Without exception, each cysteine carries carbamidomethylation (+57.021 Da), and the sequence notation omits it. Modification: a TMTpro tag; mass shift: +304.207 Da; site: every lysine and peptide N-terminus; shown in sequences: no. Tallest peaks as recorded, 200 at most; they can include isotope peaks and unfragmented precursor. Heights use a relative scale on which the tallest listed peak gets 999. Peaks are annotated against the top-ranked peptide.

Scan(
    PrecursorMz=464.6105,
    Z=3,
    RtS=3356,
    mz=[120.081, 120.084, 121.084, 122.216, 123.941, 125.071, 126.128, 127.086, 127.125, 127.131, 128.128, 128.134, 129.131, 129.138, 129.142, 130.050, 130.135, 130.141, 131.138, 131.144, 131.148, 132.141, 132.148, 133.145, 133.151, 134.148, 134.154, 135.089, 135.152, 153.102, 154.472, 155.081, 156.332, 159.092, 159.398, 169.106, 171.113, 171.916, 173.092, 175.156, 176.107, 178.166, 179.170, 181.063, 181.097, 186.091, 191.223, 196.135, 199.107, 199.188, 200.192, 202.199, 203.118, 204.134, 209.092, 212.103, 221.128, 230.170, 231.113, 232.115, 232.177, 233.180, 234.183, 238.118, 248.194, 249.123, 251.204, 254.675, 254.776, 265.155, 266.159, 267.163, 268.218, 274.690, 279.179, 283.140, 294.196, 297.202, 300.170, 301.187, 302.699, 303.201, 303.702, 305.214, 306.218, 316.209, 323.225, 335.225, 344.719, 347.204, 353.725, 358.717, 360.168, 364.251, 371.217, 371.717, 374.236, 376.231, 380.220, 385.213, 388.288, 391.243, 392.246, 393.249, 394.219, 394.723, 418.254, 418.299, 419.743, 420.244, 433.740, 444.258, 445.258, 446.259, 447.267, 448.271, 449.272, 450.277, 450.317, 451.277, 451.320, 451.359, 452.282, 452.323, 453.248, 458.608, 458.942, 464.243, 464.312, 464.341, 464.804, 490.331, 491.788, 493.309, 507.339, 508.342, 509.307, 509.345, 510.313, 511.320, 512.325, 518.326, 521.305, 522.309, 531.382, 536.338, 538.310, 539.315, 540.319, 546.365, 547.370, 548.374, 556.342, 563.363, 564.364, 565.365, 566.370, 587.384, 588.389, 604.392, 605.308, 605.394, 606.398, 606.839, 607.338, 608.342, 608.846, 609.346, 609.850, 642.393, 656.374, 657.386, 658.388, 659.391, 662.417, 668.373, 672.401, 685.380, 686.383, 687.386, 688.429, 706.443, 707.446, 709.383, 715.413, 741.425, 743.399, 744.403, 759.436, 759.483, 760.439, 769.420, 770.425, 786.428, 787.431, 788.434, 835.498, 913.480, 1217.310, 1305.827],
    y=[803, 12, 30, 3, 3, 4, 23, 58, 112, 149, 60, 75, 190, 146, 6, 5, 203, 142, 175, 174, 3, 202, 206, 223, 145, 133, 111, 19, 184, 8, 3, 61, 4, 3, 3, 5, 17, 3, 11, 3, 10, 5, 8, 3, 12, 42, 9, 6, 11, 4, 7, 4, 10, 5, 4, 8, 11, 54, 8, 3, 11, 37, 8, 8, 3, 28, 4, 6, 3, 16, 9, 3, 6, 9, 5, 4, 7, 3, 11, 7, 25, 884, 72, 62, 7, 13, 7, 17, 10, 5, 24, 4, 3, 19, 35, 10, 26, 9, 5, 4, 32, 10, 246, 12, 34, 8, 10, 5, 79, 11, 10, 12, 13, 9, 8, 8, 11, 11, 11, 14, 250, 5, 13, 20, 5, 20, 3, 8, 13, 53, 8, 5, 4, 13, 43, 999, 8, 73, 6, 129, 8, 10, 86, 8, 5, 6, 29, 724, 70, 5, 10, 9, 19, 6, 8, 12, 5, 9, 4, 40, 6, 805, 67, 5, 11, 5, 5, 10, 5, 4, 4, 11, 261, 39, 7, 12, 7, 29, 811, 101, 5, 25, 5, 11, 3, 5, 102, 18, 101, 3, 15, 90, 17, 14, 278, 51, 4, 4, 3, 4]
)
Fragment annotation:
- y1 +K, 451.320
- y2 +G, 508.342
- y2++, 254.675
- y3 +P, 605.394
- y3++, 303.201
- y4 +T, 706.443
- y4++, 353.725
- b1 +S, 392.246
- b2 +F, 539.315
- b3 +F, 686.383
- b4 +T, 787.431
- y2-H2O, 490.331
- y3-H2O, 587.384
- y4-H2O, 688.429
- y4-H2O++, 344.719
- y5-H2O, 835.498
- y5-H2O++, 418.254
- y6-H2O++, 491.788
- b2-H2O, 521.305
- b3-H2O, 668.373
- b4-H2O, 769.420
- a1, 364.251
- a2, 511.320
- a3, 658.388
- a4, 759.436
- parent-H2O+++, 458.608
- int(PG-CO), 127.086
- int(PG), 155.081
- int(TP-CO), 171.113
- int(TP-H2O), 181.097
- int(TP), 199.107
- int(FT-CO), 221.128
- int(FT-H2O), 231.113
- int(FT), 249.123
- imm F, 120.081
- cleaved tag, 305.214
- reporter, 126.128
- reporter, 127.125
- reporter, 127.131
- reporter, 128.128
- reporter, 128.134
- reporter, 129.131
- reporter, 129.138
- reporter, 129.142
- reporter, 130.135
- reporter, 130.141
- reporter, 131.138
- reporter, 131.144
- reporter, 131.148
- reporter, 132.141
- reporter, 132.148
- reporter, 133.145
- reporter, 133.151
- reporter, 134.148
- reporter, 134.154
- reporter, 135.152
- imm F iso1, 121.084
- y3++ iso1, 303.702
- cleaved tag iso1, 306.218
- b1 iso1, 393.249
- y1 iso1, 452.323
- parent-H2O+++ iso1, 458.942
- y2 iso1, 509.345
- a2 iso1, 512.325
- b2-H2O iso1, 522.309
- b2 iso1, 540.319
- y3-H2O iso1, 588.389
- y3 iso1, 606.398
- a3 iso1, 659.391
- b3 iso1, 687.386
- y4 iso1, 707.446
- a4 iso1, 760.439
- b4-H2O iso1, 770.425
- b4 iso1, 788.434
Suggested sequence: SFFTPGK
How sure: 99%
Could also be: n/a
PTMs: only the fixed ones; Calculated mass: 1390.8106 Da; Mass error: -0.7 ppm; Bonds covered: 6 of 6; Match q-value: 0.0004; Protein: Sister chromatid cohesion protein PDS5 homolog B (Pds5b, Q4VA53); Protein positions: 1118-1124; Stretches of unproven order: none

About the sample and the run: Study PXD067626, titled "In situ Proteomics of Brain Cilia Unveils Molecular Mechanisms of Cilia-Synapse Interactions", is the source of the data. The sample originates from Mus musculus. Sample details: extract: streptavidin-enriched biotinylated proteins; fraction: fraction 11. Enzyme used for proteolysis: trypsin. MS2 fragmentation method: HCD.